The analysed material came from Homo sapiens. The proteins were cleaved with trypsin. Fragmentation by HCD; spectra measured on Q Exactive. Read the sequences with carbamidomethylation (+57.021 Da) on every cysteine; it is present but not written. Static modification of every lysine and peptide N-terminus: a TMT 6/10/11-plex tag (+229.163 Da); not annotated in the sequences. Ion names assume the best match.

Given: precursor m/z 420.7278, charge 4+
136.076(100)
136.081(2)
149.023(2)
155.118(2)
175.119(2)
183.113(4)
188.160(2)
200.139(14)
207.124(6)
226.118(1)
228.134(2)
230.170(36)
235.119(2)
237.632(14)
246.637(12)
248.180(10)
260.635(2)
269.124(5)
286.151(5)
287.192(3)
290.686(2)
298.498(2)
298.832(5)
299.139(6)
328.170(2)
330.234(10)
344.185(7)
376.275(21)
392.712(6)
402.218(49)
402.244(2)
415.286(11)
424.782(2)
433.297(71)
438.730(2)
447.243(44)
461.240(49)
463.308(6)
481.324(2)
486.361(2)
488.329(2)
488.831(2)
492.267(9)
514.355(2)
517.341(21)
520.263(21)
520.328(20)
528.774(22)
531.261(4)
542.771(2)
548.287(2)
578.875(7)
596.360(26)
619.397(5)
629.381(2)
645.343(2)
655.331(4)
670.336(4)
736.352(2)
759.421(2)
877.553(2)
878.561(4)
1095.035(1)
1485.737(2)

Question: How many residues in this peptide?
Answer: Length: 10 residues.

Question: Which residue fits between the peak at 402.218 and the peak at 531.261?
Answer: The gap comes to 129.043. The residue that fits is glutamate (E), residue mass 129.043.

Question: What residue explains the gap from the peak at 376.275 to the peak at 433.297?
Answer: It works out to 57.022, which fits glycine (G) (residue mass 57.021).

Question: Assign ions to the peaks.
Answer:
y1+ +K: 376.275
y2+ +G: 433.297
y3+ +Y: 596.360
y4+ +Y: 759.421
b1+ +G: 287.192
b2+ +D: 402.218
b3+ +E: 531.261
b4++ +R: 344.185
b5++ +P: 392.712
b6++ +H: 461.240
b7++ +Y: 542.771
y2-H2O+: 415.286
b4-NH3+: 670.336
internal PH-CO: 207.124
internal PH: 235.119
internal ER: 286.151
internal ERPH: 520.263
imm. Y: 136.076
tag ion: 230.170

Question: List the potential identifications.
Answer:
1) GDERPHYYGK	0.99